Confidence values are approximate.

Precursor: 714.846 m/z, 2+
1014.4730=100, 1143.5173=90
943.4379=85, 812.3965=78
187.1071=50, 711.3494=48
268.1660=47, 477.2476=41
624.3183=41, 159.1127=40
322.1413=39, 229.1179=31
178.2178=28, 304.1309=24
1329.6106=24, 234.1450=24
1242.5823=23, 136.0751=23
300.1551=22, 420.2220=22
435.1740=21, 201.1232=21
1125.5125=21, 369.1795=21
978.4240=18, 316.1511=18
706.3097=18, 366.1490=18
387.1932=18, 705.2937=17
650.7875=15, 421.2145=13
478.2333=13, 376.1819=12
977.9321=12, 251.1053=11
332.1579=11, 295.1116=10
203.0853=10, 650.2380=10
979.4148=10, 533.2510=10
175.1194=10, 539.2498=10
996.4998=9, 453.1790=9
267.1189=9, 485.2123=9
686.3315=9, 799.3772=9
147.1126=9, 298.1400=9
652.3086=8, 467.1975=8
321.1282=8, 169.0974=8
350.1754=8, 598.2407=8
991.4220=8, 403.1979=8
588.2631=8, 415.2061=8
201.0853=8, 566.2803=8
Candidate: VSVEAMTSFGW(+15.99)AK
Match probability: 99%
Competing matches: none
Chemical formula: C64H97N15O20S; Cleavages seen: 11 of 12; Source protein: Uncharacterized protein (I4F81_011448, A0ACC3CFC2); Location: 683-695; Precursor neutral mass: 1427.677 Da
Annotated peaks: 1014.4730 y9; 1143.5173 y10; 943.4379 y8; 812.3965 y7; 187.1071 b2; 711.3494 y6; 268.1660 b3-H2O; 477.2476 y4; 624.3183 y5; 159.1127 a2; 229.1179 internal VE; 304.1309 internal AMT; 1329.6106 y12; 1242.5823 y11; 300.1551 internal VEA; 420.2220 y3; 201.1232 y2-NH3; 1125.5125 y10-H2O; 316.1511 internal SVE; 203.0853 internal AM; 147.1126 y1; 298.1400 internal SVE-H2O; 467.1975 internal MTSF; 169.0974 b2-H2O; 403.1979 y3-NH3; 201.0853 internal EA

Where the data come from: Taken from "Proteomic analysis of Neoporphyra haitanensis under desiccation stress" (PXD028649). The origin of the sample is Pyropia haitanensis. Freeze-dried thalli lysed in SDT buffer, acetone-precipitated, trypsin-digested, desalted; peptides fractionated and analysed by nano-LC (Easy-nLC 1200, PepMap C18) MS/MS on an Orbitrap Fusion Lumos; label-free quantification. The sample: material: thalli; treatment: desiccation to 5% relative water content. Digestion enzyme: trypsin. MS2 spectra: HCD, acquired on Orbitrap Fusion Lumos.